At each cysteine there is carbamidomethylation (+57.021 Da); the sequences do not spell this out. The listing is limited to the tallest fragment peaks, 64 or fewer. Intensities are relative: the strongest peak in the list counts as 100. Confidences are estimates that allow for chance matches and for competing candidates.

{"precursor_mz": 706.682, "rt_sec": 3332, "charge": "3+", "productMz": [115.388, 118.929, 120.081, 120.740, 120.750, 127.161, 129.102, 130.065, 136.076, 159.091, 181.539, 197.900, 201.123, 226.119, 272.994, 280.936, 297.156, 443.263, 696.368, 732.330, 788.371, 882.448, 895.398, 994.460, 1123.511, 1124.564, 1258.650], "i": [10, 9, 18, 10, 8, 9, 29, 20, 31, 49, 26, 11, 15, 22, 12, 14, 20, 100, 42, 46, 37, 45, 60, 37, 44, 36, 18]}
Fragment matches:
129.102	y1-H2O
136.076	immonium Y
159.091	immonium W
201.123	y2-NH3
226.119	PQ internal
297.156	PQA internal
443.263	y4
696.368	b7
732.330	y6
882.448	b8
895.398	y7
994.460	y8
1123.511	y9
1124.564	b10
Likeliest peptide: KPAGVDQWLEVYCEPQAK
Confidence in the match: 0.90
Molecular formula: C95H144N24O29S | Calculated monoisotopic mass: 2117.0252 Da | Explained intensity: 74% | Backbone bonds with an ion: 7 of 17 | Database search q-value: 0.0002 | Species: Mus musculus | Precursor neutral mass: 2117.024 Da

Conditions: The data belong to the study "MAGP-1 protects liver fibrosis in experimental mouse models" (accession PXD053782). Organism of origin: Mus musculus. The sample: material: liver extracellular matrix scaffold; genotype: wild type (Mfap2+/+ littermate); treatment: carbon tetrachloride (CCl4) injection; time: 8 weeks of CCl4; extract: decellularized insoluble matrix, in-solution digest. The peptides come from proteins digested with trypsin. Peptides were fragmented with HCD and the spectra were recorded on LTQ Orbitrap Elite.